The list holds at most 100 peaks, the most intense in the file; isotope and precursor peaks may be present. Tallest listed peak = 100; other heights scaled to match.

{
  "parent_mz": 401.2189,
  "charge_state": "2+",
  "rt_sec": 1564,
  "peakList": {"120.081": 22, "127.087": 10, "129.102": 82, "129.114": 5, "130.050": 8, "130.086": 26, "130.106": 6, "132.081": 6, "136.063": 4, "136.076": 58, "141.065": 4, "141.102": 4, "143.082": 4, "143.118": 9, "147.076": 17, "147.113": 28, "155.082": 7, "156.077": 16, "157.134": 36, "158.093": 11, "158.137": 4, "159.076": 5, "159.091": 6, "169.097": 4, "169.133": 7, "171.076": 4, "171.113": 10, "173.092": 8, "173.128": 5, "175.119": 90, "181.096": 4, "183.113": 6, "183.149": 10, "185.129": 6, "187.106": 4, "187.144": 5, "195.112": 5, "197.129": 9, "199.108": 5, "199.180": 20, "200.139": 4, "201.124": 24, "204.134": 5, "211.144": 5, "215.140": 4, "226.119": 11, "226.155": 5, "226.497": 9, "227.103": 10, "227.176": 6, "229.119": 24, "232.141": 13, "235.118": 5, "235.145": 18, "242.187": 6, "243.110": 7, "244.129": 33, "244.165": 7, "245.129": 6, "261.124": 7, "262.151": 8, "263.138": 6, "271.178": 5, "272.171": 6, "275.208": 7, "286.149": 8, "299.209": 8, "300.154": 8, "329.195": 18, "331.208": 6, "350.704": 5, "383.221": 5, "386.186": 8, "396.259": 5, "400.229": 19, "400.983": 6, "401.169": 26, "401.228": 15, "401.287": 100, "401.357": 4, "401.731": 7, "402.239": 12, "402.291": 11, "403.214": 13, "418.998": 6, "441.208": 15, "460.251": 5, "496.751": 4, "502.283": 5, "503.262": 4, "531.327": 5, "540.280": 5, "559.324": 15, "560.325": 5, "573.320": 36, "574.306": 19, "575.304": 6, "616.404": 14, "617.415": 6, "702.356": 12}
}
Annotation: y_1 (175.119), y_3 (403.214), y_4 (502.283), y_5 (573.320), y_6 (702.356), b_2 (229.119), b_3 (300.154), y_1-17 (158.093), y_3-17 (386.186), a_2 (201.124), imm. R (129.114)
Candidate: VEAVPMR [0.95]
Mods: none
Molecular formula: C34H60N10O10S
Precursor error: +2.2 ppm
Bond coverage: 5 of 6
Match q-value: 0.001

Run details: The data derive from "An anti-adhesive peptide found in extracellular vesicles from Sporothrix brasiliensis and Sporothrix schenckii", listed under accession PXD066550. Organism: Sporothrix sp. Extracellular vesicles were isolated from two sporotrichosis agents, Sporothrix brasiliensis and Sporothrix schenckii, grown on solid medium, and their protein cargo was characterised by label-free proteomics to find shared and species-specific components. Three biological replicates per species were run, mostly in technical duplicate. Cleavage enzyme: trypsin. Run on Orbitrap Exploris 480, fragmented with HCD.